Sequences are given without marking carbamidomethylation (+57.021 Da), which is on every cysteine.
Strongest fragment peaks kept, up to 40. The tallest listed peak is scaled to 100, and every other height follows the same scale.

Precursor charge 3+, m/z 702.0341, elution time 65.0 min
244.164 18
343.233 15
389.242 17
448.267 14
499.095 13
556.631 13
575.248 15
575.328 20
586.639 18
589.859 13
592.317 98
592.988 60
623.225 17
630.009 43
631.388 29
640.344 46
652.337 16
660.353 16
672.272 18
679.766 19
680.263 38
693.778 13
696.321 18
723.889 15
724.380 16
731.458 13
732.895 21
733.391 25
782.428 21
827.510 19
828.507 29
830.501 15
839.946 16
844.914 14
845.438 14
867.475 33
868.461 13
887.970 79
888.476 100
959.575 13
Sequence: TDLPNVQQEIVNIHNTLR
Probability correct: 90%
Elemental formula: C90H150N28O30; Explained intensity: 47%; Bond coverage: 6 of 17; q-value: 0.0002; Precursor neutral mass: 2103.080 Da
Assignments: 888.48 -> y(15)++ iso1 | 592.32 -> y(15)+++ | 887.97 -> y(15)++ | 640.34 -> y(5) | 867.48 -> y(7) | 733.39 -> y(12)++ iso1 | 782.43 -> y(13)++ | 732.90 -> y(12)++ | 389.24 -> y(3) | 724.38 -> y(12)-NH3++ | 660.35 -> y(11)-NH3++ | 723.89 -> y(12)-H2O++

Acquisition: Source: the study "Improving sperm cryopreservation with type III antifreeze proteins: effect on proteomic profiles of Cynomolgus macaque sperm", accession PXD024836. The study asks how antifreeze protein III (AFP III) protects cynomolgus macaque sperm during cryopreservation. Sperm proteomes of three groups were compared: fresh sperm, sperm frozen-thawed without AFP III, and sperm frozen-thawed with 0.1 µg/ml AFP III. Sample details: organism: Macaca fascicularis; material: sperm. Peptides were produced with trypsin as the protease. The mass spectrometer used for acquisition was timsTOF Pro.